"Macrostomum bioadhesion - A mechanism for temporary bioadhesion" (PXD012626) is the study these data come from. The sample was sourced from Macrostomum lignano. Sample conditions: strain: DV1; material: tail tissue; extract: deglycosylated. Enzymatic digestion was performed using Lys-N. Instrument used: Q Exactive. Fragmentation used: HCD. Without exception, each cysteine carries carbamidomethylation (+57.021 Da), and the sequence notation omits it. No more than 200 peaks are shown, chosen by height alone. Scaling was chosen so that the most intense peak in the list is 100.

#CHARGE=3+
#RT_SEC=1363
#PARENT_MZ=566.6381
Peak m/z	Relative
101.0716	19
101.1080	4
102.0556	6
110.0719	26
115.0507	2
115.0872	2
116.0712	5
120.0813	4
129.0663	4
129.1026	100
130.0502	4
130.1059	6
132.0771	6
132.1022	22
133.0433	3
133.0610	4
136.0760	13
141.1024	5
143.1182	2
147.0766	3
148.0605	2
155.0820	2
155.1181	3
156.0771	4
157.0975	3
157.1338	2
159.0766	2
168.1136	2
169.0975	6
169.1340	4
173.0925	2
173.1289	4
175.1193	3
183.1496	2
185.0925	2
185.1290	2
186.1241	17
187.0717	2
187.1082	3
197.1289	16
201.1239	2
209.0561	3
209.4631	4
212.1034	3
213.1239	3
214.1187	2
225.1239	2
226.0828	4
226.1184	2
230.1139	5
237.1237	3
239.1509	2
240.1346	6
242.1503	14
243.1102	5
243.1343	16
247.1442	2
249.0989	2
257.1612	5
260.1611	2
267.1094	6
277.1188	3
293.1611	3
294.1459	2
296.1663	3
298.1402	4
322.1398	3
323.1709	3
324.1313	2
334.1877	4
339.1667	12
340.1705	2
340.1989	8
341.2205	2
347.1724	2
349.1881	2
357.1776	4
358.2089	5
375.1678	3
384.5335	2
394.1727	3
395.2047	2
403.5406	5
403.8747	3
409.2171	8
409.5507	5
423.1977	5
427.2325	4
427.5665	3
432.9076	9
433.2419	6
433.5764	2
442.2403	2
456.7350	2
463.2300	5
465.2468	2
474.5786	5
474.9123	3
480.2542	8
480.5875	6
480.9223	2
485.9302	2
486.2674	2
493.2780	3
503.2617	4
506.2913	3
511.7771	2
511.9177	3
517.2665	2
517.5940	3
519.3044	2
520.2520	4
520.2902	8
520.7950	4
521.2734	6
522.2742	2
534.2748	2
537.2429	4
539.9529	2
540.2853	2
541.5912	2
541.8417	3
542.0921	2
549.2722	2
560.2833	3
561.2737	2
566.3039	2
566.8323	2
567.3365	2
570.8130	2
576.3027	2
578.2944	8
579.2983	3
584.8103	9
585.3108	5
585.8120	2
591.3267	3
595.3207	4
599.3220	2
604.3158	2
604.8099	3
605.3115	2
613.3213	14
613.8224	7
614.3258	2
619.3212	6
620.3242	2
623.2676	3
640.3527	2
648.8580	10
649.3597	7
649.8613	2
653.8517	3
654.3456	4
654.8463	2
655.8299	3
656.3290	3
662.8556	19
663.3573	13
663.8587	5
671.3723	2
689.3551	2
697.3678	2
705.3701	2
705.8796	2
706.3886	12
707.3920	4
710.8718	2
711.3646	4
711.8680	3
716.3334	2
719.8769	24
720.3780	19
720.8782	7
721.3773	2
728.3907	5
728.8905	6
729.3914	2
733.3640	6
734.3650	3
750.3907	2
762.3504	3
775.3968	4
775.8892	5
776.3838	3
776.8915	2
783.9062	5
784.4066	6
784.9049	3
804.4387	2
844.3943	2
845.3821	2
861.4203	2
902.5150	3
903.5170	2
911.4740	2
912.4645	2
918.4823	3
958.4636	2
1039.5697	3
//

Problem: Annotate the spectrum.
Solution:
- 110.0719: immonium H
- 719.8769: b14(2+)
- 132.1022: y1
- 662.8556: b13(2+)
- 101.0716: immonium Q
- 720.3780: b14(2+)+i
- 186.1241: b2
- 243.1343: y2-NH3
- 242.1503: y2-H2O
- 613.3213: b12(2+)
- 663.3573: b13(2+)+i
- 136.0760: immonium Y
- 706.3886: b7
- 584.8103: b11(2+)
- 340.1989: b4-H2O
- 520.2902: b10(2+)
- 578.2944: b6
- 613.8224: b12(2+)+i
- 720.8782: b14(2+)+2i
- 521.2734: b5
- 102.0556: immonium E
- 240.1346: b3-NH3
- 169.0975: b2-NH3
- 784.4066: b15(2+)+i
- 619.3212: int. PVHEGV
- 663.8587: b13(2+)+2i
- 585.3108: b11(2+)+i
- 257.1612: b3
- 423.1977: int. VHEG
- 230.1139: int. GAT
- 463.2300: int. PVHE
- 783.9062: b15(2+)
- 358.2089: b4
- 503.2617: b5-H2O
- 711.3646: b14-NH3(2+)
- 101.1080: a1
- 120.0813: b3-H2O(2+)
- 520.2520: int. PVHEG
- 334.1877: int. PVH
- 357.1776: y3-NH3
- 654.3456: b13-NH3(2+)
- 707.3920: b7+i
- 520.7950: b10(2+)+i
- 775.3968: b15-NH3(2+)
- 604.8099: b12-NH3(2+)
- 322.1398: int. TYG
- 711.8680: b14-NH3(2+)+i
- 212.1034: int. GAT-H2O
- 560.2833: b6-H2O
- 1039.5697: b10
- 579.2983: b6+i
- 902.5150: b9
- 653.8517: b13-H2O(2+)
- 784.9049: b15(2+)+2i
- 493.2780: a5
- 349.1881: int. YGK
- 605.3115: b12-NH3(2+)+i
- 710.8718: b14-H2O(2+)
- 614.3258: b12(2+)+2i
- 522.2742: b5+i
- 721.3773: b14(2+)+3i
- 260.1611: y2
- 620.3242: int. PVHEGV+i
- 239.1509: b3-H2O
- 604.3158: b12-H2O(2+)
- 576.3027: b11-NH3(2+)
- 168.1136: b2-H2O
- 511.7771: b10-NH3(2+)
- 324.1313: int. HEG
- 654.8463: b13-NH3(2+)+i
- 561.2737: b6-NH3
- 585.8120: b11(2+)+2i
- 903.5170: b9+i

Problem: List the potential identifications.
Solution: KGATYGKPVHEGVNQL, 99%

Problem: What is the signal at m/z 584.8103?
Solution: The peak at m/z 584.8103 belongs to b11(2+), i.e. the first 11 residues (KGATYGKPVHE), charge 2+.

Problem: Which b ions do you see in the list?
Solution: b2, b3, b4, b5, b6, b7, b9, b10, b11, b12, b13, b14 and b15.